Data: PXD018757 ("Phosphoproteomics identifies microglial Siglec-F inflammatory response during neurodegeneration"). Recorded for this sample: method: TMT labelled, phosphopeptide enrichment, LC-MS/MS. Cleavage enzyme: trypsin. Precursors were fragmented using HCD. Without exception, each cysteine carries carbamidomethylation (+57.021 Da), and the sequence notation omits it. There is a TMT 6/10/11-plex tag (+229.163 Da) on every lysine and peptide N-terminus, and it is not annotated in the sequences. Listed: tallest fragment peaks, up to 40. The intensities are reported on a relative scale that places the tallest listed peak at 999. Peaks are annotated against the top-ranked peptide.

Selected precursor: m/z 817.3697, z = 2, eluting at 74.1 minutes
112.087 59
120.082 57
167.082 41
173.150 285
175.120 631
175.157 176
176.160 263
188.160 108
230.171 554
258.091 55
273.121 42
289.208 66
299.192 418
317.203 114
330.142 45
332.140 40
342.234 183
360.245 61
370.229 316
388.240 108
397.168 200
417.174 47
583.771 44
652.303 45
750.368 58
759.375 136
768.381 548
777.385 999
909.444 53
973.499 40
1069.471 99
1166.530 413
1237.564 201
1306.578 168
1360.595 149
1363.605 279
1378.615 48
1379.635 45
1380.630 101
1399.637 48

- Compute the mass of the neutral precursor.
  1632.725 Da [(m/z − 1.00728) × 2].

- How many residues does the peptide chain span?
  The peptide is 13 residues long.

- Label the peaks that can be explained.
  175.120 → y(1)
652.303 → y(6)
909.444 → y(9)
1069.471 → y(10)
1166.530 → y(11)
583.771 → y(11)++
1237.564 → y(12)
397.168 → b(1)
273.121 → y(2)-NH3
330.142 → y(3)-NH3
417.174 → y(4)-NH3
370.229 → b(2)-H3PO4
768.381 → p-H3PO4++
112.087 → Imm-R-NH3
120.082 → Imm-F
230.171 → tag ion

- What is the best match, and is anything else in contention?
  S[+79.9663]APCGSLAFSGDR [firm, 99%]

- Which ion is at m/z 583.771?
  m/z 583.771 corresponds to y(11)++, i.e. the last 11 residues (PCGSLAFSGDR), charge 2+.